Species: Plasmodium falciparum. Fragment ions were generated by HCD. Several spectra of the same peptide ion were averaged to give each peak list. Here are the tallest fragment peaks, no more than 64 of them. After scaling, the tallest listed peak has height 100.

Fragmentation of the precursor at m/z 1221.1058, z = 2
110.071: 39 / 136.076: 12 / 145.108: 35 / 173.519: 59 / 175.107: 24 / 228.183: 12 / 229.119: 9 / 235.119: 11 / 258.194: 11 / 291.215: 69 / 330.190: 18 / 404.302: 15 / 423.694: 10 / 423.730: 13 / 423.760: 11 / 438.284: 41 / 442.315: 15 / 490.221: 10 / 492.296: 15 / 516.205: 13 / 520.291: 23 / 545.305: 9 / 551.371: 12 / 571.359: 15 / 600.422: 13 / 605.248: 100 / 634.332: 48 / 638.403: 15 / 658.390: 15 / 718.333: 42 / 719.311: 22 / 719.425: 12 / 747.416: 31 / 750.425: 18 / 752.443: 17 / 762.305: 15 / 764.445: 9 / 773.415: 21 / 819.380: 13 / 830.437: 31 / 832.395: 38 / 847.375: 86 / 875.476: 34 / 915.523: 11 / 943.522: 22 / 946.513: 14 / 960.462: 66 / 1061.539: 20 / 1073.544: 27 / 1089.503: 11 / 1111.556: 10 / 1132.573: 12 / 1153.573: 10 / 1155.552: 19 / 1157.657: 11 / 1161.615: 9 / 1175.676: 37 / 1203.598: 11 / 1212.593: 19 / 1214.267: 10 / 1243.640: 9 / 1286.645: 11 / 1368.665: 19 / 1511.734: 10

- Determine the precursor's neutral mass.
  In daltons, 2440.197, from (m/z − 1.00728) × 2.

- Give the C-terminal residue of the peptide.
  K, lysine.

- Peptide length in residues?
  Residue count: 18.

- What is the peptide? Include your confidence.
  [+144.1021]-GQC[+57.0215]DLELINVC[+57.0215]NENSLFK[+144.1021]
Est. probability: 0.99
Runners-up: n/a

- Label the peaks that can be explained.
  145.108 (cleaved tag), 229.119 (internal-DL), 291.215 (y1), 330.190 (b2), 438.284 (y2), 490.221 (b3), 551.371 (y3), 605.248 (b4), 638.403 (y4), 718.333 (b5), 752.443 (y5), 819.380 (a6), 847.375 (b6), 960.462 (b7), 1073.544 (b8), 1155.552 (y8), 1212.593 (precursor-NH3²⁺), 1286.645 (b10), 1368.665 (y10)